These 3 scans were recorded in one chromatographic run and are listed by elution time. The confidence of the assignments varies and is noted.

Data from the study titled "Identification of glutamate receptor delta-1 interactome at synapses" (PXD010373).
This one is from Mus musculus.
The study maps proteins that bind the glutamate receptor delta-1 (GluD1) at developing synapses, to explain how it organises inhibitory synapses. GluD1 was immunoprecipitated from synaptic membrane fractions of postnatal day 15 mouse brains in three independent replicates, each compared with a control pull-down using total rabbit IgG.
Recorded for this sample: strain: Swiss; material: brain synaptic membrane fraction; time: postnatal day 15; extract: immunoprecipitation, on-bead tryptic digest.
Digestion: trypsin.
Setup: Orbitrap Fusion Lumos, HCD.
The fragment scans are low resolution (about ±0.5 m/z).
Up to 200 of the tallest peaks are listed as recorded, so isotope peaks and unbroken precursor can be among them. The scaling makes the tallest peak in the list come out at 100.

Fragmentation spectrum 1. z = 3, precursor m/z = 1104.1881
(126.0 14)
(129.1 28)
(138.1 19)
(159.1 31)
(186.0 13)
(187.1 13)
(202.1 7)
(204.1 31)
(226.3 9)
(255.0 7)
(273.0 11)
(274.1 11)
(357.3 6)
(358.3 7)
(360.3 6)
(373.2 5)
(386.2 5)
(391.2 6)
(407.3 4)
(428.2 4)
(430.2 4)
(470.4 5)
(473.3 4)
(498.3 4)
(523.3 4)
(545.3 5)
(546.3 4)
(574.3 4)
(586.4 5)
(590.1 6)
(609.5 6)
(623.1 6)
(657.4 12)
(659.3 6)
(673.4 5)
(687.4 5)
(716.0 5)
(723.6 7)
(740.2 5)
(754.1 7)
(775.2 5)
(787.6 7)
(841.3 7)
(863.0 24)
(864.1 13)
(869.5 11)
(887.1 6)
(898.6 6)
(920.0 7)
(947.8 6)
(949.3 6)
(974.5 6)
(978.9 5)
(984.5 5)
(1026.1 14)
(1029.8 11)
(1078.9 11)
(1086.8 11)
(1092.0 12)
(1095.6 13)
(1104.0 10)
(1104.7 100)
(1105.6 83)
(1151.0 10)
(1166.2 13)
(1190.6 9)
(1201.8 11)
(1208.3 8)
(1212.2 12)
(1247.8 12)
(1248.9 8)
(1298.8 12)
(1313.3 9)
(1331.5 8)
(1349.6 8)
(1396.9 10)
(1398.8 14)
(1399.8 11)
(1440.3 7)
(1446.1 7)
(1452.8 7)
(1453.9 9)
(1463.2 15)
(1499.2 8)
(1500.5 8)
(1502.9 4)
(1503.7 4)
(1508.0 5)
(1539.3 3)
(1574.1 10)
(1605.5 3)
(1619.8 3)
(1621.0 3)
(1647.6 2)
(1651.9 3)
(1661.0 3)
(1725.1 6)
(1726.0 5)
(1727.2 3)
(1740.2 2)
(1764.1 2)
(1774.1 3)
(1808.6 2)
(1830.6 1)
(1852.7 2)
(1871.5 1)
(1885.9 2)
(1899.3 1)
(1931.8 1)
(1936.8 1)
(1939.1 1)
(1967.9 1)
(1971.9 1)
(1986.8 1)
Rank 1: ASNLENSTYDLYTIPKDADSQN(deam)PDAPEGKR
Probability: 0.90
Alternative assignments: ASNLENSTYDLYTIPKDADSQ(deam)NPDAPEGKR - 0.05
Elemental formula: C140H216N38O55; Calculated monoisotopic mass: 3309.5273 Da; Bond coverage: 14 of 29; Source protein: Coatomer subunit alpha (Copa, Q8CIE6); Taxon: Mus musculus; Measured neutral mass: 3309.542 Da
Interpreted peaks (top candidate):
y3+	360.3
y5+	586.4
y6+	657.4
y8+	869.5
y9+	984.5
y14+	1500.5
y17++	920.0
y21++	1166.2
y22++	1247.8
y25++	1398.8
y26++	1463.2
b2+	159.1
b3+	273.0
b4+	386.2
b10+	1095.6
b3-H2O+	255.0
b11-H2O+	1190.6

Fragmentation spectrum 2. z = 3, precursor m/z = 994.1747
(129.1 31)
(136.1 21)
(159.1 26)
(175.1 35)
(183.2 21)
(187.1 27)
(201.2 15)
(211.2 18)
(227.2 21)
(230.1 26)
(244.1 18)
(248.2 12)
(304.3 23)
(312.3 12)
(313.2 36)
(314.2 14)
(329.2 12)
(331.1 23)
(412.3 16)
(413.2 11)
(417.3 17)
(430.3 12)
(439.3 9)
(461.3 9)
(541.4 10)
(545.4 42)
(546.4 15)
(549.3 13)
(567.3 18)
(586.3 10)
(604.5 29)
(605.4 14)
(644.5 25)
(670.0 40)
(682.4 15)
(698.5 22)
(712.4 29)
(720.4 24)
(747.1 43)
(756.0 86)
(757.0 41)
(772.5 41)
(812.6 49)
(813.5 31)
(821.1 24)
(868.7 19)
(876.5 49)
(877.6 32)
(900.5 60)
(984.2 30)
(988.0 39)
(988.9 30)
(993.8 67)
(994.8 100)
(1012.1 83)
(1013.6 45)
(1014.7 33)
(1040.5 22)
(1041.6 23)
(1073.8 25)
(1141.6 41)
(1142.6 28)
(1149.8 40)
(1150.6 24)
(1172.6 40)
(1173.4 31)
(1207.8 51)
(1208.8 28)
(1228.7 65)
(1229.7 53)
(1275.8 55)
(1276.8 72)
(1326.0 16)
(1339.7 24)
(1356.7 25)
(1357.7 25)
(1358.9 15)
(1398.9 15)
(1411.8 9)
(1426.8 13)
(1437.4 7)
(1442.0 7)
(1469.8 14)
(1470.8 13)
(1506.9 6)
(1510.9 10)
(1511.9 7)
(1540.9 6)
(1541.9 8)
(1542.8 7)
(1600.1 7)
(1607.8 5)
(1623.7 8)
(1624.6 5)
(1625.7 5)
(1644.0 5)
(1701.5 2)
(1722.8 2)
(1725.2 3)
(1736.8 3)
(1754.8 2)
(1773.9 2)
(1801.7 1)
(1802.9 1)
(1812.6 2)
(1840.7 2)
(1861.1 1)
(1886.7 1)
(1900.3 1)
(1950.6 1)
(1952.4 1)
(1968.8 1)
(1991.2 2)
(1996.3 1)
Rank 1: DNTVHDLRQQMTALQSQLQQVQLER picked at isotope +1
Probability: 0.99
Elemental formula: C123H207N41O43S; Calculated monoisotopic mass: 2978.4992 Da; Bond coverage: 20 of 24; Source protein: Golgin subfamily A member 3 (Golga3, P55937); Taxon: Mus musculus; Measured neutral mass: 2979.502 Da (M+1 peak)
Interpreted peaks:
y1+	175.1
y2+	304.3
y3+	417.3
y4+	545.4
y5+	644.5
y6+	772.5
y7+	900.5
y8+	1013.6
y9+	1141.6
y10+	1228.7
y11+	1356.7
y12+	1469.8
y13+	1540.9
y19++	1149.8
y21++	1275.8
b2+	230.1
b3+	331.1
b4+	430.3
b5+	567.3
b6+	682.4
b10++	604.5
b11++	670.0
b12++	720.4
b13+	1510.9
b13++	756.0
b14+	1623.7
b14++	812.6
b15++	876.5
b17++	984.2
b18++	1040.5
y11-NH3+	1339.7
b4-H2O+	412.3
b5-H2O+	549.3
b13-H2O++	747.1
parent-H2O+++	988.0
y4+ M+1	546.4
y8+ M+1	1014.7
y9+ M+1	1142.6
y10+ M+1	1229.7
y11+ M+1	1357.7
y12+ M+1	1470.8
b13+ M+1	1511.9
b14+ M+1	1624.6

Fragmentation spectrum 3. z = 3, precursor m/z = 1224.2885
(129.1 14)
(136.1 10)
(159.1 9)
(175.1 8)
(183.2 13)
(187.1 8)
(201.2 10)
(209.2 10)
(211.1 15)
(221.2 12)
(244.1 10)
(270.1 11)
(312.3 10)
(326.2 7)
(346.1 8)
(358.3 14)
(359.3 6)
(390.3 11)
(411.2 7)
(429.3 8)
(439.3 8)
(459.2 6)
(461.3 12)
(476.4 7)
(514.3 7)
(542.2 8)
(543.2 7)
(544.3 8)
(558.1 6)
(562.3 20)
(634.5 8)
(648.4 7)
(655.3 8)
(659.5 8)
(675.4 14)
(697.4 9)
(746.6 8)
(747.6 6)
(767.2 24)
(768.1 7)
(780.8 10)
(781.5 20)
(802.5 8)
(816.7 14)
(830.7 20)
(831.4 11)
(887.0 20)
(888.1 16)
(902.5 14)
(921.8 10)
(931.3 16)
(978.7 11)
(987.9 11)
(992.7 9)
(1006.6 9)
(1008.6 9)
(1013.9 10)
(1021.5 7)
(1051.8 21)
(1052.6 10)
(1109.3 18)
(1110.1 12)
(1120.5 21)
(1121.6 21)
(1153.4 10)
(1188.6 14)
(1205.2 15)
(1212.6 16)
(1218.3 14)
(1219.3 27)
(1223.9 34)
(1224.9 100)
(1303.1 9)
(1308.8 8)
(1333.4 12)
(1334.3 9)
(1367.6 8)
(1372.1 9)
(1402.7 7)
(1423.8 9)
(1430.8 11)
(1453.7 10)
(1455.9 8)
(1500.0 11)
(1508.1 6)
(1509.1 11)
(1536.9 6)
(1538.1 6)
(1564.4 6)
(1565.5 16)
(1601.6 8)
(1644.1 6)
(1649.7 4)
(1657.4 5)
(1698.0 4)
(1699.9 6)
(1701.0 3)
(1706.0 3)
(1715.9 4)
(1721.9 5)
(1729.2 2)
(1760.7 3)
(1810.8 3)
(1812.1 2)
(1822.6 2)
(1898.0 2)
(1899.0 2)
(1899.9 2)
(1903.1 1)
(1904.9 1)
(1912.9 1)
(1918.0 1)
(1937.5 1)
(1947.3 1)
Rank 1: IEDLALQNQIREHVISIEDSFVNSQEWTLSR picked at isotope +1
Probability: 0.80
Alternative assignments: anything else - 0.20
Measured neutral mass: 3669.844 Da (M+1 peak)
Interpreted peaks:
y1+	175.1
y4+	476.4
y8+	1006.6
y9+	1120.5
y12+	1453.7
y15+	1810.8
y16+	1898.0
y20++	1188.6
y25++	1508.1
b3+	358.3
b5+	542.2
b6+	655.3
b12+	1423.8
b13++	780.8
b14++	830.7
b15++	887.0
b18++	1051.8
b19++	1109.3
y4-NH3+	459.2
a5+	514.3
parent-H2O+++	1218.3
immonium W	159.1
y16+ M+1	1899.0